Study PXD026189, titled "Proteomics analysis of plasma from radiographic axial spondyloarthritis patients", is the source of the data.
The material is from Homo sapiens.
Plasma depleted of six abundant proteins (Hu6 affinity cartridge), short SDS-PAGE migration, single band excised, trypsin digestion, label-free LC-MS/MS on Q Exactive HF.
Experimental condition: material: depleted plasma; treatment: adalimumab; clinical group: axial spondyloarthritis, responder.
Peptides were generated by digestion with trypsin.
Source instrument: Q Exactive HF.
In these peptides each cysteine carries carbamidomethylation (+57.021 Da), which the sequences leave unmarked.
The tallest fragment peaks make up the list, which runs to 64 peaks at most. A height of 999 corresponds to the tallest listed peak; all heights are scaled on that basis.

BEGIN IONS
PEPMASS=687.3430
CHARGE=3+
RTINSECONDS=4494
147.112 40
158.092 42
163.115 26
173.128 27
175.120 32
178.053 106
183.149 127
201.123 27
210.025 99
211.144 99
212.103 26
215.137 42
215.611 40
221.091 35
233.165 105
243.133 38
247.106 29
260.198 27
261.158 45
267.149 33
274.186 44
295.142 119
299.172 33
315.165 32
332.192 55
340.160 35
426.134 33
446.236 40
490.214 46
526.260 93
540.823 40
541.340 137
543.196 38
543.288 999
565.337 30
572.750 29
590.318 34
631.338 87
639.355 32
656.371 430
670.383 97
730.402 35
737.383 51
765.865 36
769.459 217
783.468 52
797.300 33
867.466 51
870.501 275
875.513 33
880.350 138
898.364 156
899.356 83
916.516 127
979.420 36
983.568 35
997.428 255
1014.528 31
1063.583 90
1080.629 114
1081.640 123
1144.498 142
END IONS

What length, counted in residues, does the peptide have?
The peptide is 18 residues long.

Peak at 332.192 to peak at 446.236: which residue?
They sit 114.044 apart, and that matches asparagine (N) (residue mass 114.043).

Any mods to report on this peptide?
Affirmative: oxidation on M1.

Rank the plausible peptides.
M(ox)DYKGDATVFFILPNQGK
Confidence: 99%
Could also be: nothing close

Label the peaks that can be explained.
147.112: y1, 332.192: y3, 446.236: y4, 543.288: y5, 656.371: y6, 769.459: y7, 916.516: y8, 1063.583: y9, 426.134: b3, 797.300: b7, 898.364: b8, 997.428: b9, 1144.498: b10, 572.750: b10++, 315.165: y3-NH3, 526.260: y5-NH3, 639.355: y6-NH3, 880.350: b8-H2O, 979.420: b9-H2O, 490.214: b9-H2O++, 173.128: int TV-CO, 183.149: int LP-CO, 201.123: int TV, 211.144: int LP, 212.103: int PN, 233.165: int FI-CO, 261.158: int FI, 267.149: int FF-CO, 295.142: int FF, 340.160: int PNQ

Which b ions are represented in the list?
b3, b7, b8, b9 and b10.